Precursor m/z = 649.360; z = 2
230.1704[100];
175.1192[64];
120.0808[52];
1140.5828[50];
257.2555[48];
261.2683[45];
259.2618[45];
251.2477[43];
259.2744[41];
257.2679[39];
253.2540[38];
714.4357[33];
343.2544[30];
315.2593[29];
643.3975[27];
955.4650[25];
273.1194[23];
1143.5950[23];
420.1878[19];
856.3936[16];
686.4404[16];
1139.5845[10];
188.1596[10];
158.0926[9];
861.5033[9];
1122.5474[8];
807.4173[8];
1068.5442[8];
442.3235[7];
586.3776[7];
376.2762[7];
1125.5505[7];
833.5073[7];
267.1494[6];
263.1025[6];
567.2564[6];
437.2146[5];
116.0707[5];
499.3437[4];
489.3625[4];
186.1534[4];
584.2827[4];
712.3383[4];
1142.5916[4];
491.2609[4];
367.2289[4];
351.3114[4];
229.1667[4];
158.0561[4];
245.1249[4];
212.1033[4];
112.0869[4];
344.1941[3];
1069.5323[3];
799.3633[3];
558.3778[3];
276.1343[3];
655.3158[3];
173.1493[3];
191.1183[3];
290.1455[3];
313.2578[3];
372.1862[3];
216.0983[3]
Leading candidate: [TMT6plex]-IVGSGAFFDR
Match confidence: very strong, 99%
Close rivals: n/a
Molecular formula: C57[13C]4H93N14[15N]O16; Theoretical neutral mass: 1296.7029 Da; Bonds covered: 9 of 9; Taxon: Mytilus galloprovincialis; Order not shown by the fragments: none
Annotation:
175.1192 y1+ +R
290.1455 y2+ +D
437.2146 y3+ +F
584.2827 y4+ +F
655.3158 y5+ +A
712.3383 y6+ +G
856.3936 y8+ +GS
955.4650 y9+ +V
343.2544 b1+ +[TMT6plex]-I
442.3235 b2+ +V
499.3437 b3+ +G
586.3776 b4+ +S
643.3975 b5+ +G
714.4357 b6+ +A
861.5033 b7+ +F
158.0926 y1-NH3+
273.1194 y2-NH3+
420.1878 y3-NH3+
567.2564 y4-NH3+
315.2593 a1+
558.3778 a4+
686.4404 a6+
833.5073 a7+
216.0983 internal-SGA
276.1343 internal-GAF
112.0869 immonium R-NH3
120.0808 immonium F
230.1704 intact tag

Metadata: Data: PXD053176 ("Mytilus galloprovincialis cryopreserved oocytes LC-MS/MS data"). This sample is of Mytilus galloprovincialis origin. The study tests how two cryoprotectants, dimethyl sulfoxide and ethylene glycol, affect Mediterranean mussel oocytes, either alone with flash freezing or followed by monitored slow freezing, against seawater controls. Oocytes from four females were split into five treatments. The 20 samples were TMT-labelled and pooled, so each run holds a mix of conditions. Conditions of this sample: material: oocytes; multiplexed conditions: seawater control, DMSO 1.5 M, ethylene glycol 1.5 M, each cryoprotectant with flash freezing or monitored slow freezing; fraction: 6. Cleaved with trypsin. Recorded on LTQ Orbitrap Elite.